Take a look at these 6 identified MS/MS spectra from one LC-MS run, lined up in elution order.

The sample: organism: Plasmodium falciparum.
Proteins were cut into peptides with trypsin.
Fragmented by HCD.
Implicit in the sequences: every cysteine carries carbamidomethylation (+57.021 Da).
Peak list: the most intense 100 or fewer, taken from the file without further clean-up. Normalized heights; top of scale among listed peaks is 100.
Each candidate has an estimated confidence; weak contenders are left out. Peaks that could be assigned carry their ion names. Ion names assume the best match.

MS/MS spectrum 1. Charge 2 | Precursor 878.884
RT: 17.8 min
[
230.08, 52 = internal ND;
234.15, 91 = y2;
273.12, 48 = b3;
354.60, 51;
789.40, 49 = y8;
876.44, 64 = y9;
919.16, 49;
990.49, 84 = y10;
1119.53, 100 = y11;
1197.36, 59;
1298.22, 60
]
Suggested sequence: ASNDSYENSDVNGAVSK
Est. probability: 0.90

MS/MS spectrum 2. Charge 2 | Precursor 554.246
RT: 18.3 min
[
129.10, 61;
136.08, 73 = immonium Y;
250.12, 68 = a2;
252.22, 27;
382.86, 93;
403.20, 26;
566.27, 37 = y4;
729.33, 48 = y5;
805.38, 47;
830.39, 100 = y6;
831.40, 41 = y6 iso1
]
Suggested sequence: NYTYNNYR
Est. probability: 0.90

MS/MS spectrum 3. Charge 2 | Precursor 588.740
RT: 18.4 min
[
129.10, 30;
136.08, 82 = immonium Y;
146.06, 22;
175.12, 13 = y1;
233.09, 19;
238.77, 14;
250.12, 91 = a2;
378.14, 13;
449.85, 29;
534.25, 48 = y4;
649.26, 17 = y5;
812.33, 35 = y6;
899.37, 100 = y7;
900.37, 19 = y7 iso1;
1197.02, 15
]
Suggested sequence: NYSYDNMNR
Est. probability: 0.99

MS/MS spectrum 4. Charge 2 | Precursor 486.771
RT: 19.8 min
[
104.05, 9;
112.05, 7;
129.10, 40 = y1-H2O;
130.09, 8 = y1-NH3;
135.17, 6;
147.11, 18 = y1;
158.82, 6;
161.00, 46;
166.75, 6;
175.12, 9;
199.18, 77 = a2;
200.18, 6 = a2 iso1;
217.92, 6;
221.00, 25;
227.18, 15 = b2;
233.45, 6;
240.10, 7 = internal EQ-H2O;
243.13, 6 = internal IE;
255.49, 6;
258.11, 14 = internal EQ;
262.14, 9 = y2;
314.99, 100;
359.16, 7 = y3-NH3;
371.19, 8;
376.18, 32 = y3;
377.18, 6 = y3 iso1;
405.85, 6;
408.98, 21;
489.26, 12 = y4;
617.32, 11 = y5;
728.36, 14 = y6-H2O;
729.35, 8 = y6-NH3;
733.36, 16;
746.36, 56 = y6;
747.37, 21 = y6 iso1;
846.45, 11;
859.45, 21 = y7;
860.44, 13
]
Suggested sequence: IIEQINDK
Est. probability: 0.99

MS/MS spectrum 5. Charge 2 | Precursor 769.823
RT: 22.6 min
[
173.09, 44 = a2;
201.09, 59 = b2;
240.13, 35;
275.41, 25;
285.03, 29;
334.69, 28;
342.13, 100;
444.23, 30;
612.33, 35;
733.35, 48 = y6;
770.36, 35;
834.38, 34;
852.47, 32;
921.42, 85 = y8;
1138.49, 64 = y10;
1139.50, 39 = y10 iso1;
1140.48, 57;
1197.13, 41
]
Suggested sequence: EAAEGCSTGMCPLR
Est. probability: 0.90

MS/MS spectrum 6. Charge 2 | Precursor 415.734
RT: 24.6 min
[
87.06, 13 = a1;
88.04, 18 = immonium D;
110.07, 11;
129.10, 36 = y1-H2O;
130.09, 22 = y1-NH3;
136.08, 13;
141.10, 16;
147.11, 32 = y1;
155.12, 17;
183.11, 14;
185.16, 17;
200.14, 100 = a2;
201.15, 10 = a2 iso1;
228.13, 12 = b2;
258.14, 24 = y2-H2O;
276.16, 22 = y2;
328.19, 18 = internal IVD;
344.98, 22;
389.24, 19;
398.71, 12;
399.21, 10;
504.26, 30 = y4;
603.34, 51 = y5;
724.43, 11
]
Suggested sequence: NIVDLEK
Est. probability: 0.98